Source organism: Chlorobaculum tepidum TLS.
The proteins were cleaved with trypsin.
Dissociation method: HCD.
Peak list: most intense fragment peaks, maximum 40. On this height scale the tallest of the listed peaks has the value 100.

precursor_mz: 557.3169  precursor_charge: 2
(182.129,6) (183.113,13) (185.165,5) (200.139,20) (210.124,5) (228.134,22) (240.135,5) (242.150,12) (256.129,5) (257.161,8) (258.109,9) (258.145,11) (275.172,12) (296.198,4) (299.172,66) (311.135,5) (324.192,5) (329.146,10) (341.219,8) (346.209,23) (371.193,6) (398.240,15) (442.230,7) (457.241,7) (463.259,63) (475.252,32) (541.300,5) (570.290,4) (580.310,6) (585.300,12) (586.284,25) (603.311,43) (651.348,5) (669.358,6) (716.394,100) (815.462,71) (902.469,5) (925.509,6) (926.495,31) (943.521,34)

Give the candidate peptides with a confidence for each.
1. AVQVIQEAQK - 99%

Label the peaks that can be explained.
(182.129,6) [n/a] (183.113,13) [n/a] (185.165,5) [n/a] (200.139,20) [int. VQ-CO] (210.124,5) [n/a] (228.134,22) [int. VQ] (240.135,5) [n/a] (242.150,12) [int. IQ] (256.129,5) [n/a] (257.161,8) [y2-H2O] (258.109,9) [int. QE] (258.145,11) [y2-NH3] (275.172,12) [y2] (296.198,4) [n/a] (299.172,66) [b3] (311.135,5) [int. QEA-H2O] (324.192,5) [n/a] (329.146,10) [int. QEA] (341.219,8) [int. QVI] (346.209,23) [y3] (371.193,6) [int. IQE] (398.240,15) [b4] (442.230,7) [int. IQEA] (457.241,7) [y4-H2O] (463.259,63) [y8-H2O++] (475.252,32) [y4] (541.300,5) [n/a] (570.290,4) [n/a] (580.310,6) [n/a] (585.300,12) [y5-H2O] (586.284,25) [y5-NH3] (603.311,43) [y5] (651.348,5) [n/a] (669.358,6) [n/a] (716.394,100) [y6] (815.462,71) [y7] (902.469,5) [n/a] (925.509,6) [y8-H2O] (926.495,31) [y8-NH3] (943.521,34) [y8]

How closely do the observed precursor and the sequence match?
The computed m/z is 557.3168; the error is therefore +0.2 ppm.